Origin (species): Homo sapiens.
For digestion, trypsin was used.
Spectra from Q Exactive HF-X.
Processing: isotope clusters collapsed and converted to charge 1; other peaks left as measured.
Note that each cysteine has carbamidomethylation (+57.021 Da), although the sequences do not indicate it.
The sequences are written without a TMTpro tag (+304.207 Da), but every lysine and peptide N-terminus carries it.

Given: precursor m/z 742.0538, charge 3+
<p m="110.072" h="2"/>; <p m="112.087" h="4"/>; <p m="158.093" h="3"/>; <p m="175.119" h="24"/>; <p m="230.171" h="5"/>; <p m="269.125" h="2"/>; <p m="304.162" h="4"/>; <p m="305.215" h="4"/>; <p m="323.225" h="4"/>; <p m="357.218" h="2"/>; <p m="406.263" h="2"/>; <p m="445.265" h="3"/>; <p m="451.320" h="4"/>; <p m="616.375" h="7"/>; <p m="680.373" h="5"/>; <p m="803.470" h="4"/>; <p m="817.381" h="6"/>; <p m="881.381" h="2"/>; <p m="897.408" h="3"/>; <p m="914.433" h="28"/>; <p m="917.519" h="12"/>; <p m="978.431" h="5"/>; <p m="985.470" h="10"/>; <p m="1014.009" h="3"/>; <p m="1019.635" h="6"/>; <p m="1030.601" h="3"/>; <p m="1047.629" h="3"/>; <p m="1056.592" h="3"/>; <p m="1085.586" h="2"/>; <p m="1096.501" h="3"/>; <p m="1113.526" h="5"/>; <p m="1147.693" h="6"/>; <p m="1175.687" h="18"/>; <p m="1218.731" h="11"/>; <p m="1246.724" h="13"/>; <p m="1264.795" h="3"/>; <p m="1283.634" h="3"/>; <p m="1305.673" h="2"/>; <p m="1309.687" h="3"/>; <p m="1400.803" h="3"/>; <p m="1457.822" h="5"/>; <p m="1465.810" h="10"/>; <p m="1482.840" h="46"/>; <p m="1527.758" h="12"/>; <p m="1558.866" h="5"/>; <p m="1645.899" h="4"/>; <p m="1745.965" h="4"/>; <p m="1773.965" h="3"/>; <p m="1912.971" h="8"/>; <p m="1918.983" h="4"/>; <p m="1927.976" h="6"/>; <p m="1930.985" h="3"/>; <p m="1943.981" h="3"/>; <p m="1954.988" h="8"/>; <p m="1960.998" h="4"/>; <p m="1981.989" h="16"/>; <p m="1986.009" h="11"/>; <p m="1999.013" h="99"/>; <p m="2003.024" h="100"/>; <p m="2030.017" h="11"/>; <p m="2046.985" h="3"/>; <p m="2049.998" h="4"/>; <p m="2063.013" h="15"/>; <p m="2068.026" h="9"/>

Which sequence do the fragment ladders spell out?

Since the precursor at m/z 742.0538 has charge 3+, its neutral mass is 2223.140 Da.

Reading from the C-terminal end, the y series starts at water plus a proton (19.018):
y1 175.119: +156.101 = R
y2 304.162: +129.043 = E
y(n) 881.381: +577.219 = an unresolved gap
y(n) 978.431: +97.050 = P
MH+ - last y ion: 1245.72 = an unresolved gap

Beginning at a proton (1.007), read the b ions from the N-terminus:
b1 406.263: +405.256 = T with the terminal +304.21
b(n) 1047.629: +641.366 = an unresolved gap
b(n) 1175.687: +128.058 = Q
b(n) 1246.724: +71.037 = A
b(n) 1400.803: +154.079 = tentatively G + P, order unknown
b(n) 1457.822: +57.019 = G
b(n) 1558.866: +101.044 = T
b(n) 1645.899: +87.033 = S
b(n) 1773.965: +128.066 = Q
MH+ - H2O - last b ion: 432.17 = an unresolved gap

Across the two ladders, b 1400.803 to the complement of y 881.381: 57.03 = G
Across the two ladders, b 1773.965 to the complement of y 304.162: 147.03 = M(+15.99)

These steps get as far as T{641.366}QAPGGTSQM[+15.9949]ER, leaving the gaps open.

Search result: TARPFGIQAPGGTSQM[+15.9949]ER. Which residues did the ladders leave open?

- ARPFGI: calculated 641.365, observed 641.366
The peptide's calculated mass is 2223.139 Da.

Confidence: 99%
Peaks accounted for: 112.087 is immonium R-NH3 | 158.093 is y1-NH3 | 175.119 is y1 | 304.162 is y2 | 305.215 is cleaved tag | 357.218 is b4-NH3++ | 406.263 is b1 | 616.375 is b3-NH3 | 817.381 is y8-CH4SO | 881.381 is y8 | 914.433 is y9-CH4SO | 917.519 is b6-NH3 | 978.431 is y9 | 985.470 is y10-CH4SO | 1019.635 is a7 | 1030.601 is b7-NH3 | 1047.629 is b7 | 1113.526 is y11-CH4SO | 1147.693 is a8 | 1175.687 is b8 | 1218.731 is a9 | 1246.724 is b9 | 1283.634 is y13-CH4SO | 1400.803 is b11 | 1457.822 is b12 | 1527.758 is y15-CH4SO | 1558.866 is b13 | 1645.899 is b14 | 1745.965 is a15 | 1773.965 is b15